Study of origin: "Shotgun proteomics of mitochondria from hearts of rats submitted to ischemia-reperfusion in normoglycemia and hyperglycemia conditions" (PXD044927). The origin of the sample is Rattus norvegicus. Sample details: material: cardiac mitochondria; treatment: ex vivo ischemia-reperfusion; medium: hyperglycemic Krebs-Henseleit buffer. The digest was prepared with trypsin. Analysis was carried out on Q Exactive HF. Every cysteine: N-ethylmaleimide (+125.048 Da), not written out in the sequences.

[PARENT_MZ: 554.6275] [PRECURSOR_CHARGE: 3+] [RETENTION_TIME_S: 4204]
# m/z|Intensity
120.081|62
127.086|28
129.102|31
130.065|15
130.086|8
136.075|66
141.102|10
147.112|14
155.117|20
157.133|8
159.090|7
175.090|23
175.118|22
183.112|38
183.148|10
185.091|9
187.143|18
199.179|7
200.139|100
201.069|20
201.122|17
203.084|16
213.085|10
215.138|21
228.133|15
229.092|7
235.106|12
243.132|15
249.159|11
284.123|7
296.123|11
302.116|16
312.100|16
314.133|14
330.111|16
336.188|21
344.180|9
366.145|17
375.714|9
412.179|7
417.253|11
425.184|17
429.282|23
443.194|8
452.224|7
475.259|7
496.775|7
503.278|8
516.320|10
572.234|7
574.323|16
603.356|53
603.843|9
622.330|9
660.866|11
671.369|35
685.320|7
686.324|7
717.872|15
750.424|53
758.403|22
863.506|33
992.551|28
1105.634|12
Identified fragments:
- 147.112: y1 +K
- 417.253: y3 +NR
- 516.320: y4 +V
- 603.356: y5 +S
- 750.424: y6 +F
- 375.714: y6^2
- 863.506: y7 +L
- 992.551: y8 +E
- 496.775: y8^2
- 1105.634: y9 +L
- 603.843: y10^2 +T
- 717.872: y11^2 +C
- 228.133: b2 +NL
- 129.102: y1-H2O
- 130.086: y1-NH3
- 200.139: a2
- 344.180: int(TLE)
- 425.184: int(LCT-H2O)
- 443.194: int(LCT)
- 572.234: int(CTLE)
- 120.081: imm F
Call: NLCTLELFSVNRK
Estimated probability: 0.99
Formula: C73H120N20O22S
Theoretical neutral mass: 1660.8607 Da
Error: -0.0 ppm
Matched intensity: 43%
Cleavages seen: 10 of 12
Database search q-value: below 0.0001
Stretches of unproven order: N1-L2, N11-R12